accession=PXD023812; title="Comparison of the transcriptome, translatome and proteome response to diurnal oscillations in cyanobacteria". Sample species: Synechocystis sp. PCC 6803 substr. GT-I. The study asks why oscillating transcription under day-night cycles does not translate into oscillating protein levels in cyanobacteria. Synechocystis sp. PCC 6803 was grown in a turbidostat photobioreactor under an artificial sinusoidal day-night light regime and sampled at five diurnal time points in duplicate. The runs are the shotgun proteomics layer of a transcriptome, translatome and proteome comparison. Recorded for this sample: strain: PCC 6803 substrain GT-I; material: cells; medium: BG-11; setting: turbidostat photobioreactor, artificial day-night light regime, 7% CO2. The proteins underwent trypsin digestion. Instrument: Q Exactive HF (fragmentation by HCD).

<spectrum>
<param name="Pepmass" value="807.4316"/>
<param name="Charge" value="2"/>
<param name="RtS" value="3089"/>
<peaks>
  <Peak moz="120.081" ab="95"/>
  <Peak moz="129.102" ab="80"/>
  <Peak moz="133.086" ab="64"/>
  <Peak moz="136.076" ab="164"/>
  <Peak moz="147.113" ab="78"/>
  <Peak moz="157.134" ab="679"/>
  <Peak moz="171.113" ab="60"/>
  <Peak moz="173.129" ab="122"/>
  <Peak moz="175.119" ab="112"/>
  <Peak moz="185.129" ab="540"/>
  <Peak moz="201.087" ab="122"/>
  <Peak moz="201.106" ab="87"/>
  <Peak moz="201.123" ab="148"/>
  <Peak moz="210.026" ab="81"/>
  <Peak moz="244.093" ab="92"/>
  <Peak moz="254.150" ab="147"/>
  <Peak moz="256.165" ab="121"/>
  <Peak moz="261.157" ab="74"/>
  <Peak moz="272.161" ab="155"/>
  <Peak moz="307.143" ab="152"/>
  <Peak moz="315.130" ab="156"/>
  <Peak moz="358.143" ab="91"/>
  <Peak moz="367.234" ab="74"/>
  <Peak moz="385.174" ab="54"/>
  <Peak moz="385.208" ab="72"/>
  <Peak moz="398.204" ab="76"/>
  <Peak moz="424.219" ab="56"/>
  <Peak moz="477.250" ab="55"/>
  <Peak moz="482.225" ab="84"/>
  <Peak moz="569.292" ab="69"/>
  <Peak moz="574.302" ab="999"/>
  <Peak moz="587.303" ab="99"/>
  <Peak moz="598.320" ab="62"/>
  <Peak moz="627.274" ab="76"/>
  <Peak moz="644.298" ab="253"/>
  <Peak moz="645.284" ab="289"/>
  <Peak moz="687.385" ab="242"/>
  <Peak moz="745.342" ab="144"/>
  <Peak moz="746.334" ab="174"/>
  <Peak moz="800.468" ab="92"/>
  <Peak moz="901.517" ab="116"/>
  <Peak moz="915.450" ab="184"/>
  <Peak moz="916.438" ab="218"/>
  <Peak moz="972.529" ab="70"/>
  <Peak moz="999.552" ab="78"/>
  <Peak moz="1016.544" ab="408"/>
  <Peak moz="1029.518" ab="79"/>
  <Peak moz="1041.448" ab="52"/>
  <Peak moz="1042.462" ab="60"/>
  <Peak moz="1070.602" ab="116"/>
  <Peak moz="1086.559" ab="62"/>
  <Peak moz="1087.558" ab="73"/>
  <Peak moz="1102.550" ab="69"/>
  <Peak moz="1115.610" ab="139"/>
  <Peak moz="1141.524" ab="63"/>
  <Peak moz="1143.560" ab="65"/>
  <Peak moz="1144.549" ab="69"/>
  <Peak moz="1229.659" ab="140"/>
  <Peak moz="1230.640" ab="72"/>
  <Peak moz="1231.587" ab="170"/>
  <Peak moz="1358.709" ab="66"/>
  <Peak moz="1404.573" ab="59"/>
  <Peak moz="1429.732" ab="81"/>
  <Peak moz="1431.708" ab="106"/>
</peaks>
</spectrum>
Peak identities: 129.102 -> y_1-H2O; 147.113 -> y_1; 157.134 -> a_2; 171.113 -> internal GL; 185.129 -> b_2; 201.087 -> internal AE; 244.093 -> internal EN; 256.165 -> b_3; 307.143 -> y_2; 315.130 -> internal AEN; 385.208 -> b_4; 477.250 -> y_4; 482.225 -> b_5-NH3; 574.302 -> y_5; 598.320 -> b_6; 687.385 -> y_6; 800.468 -> y_7; 901.517 -> y_8; 1016.544 -> y_9; 1115.610 -> y_10; 1229.659 -> y_11; 1358.709 -> y_12; 1429.732 -> y_13
Peptide call: AIAENVDTILPGLC(+57.02)K (confidence 99%)
Mods: carbamidomethylation on C14; Theoretical neutral mass: 1612.8494 Da; Explained intensity: 52%; Bond coverage: 12 of 14; Protein match: PatA subfamily (sll1291, P73176); Observed mass: 1612.849 Da